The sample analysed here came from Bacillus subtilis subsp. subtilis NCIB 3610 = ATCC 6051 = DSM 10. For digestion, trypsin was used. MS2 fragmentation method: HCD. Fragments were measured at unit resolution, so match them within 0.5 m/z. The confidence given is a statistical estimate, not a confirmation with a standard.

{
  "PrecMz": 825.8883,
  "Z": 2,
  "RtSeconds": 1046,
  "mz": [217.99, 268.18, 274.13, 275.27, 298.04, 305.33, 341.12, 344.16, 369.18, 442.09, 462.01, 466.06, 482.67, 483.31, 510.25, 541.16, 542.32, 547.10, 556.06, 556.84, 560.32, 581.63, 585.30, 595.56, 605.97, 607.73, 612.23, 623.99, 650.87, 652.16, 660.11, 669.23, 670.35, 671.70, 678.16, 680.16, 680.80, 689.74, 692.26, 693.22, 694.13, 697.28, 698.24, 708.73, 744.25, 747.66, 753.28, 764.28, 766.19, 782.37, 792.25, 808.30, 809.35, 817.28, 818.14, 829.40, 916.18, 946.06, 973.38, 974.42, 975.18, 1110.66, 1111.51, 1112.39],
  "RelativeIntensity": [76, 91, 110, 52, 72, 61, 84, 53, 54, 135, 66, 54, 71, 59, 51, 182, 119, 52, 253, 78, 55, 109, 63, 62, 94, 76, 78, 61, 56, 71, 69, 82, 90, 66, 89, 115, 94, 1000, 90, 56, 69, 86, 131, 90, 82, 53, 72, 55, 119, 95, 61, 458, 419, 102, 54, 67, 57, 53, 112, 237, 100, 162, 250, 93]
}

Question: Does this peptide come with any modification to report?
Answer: Yes. Modification(s): carbamidomethylation on C11.

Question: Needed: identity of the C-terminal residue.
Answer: Lysine (K)

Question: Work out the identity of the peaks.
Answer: {"217.99": "y2 +AK", "692.26": "y7", "829.40": "y8 +H", "973.38": "y10 +GS", "689.74": "y14 2+", "274.13": "b3 +TGD", "442.09": "b5 +PA", "541.16": "b6 +V", "678.16": "b7 +H", "344.16": "y4-H2O"}

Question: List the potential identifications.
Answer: TGDPAVHGSHC(+57.02)GLGSAK
Conf.: 99%

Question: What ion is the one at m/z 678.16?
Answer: You are looking at b7 at m/z 678.16, which corresponds to the first 7 residues (TGDPAVH), charge 1+.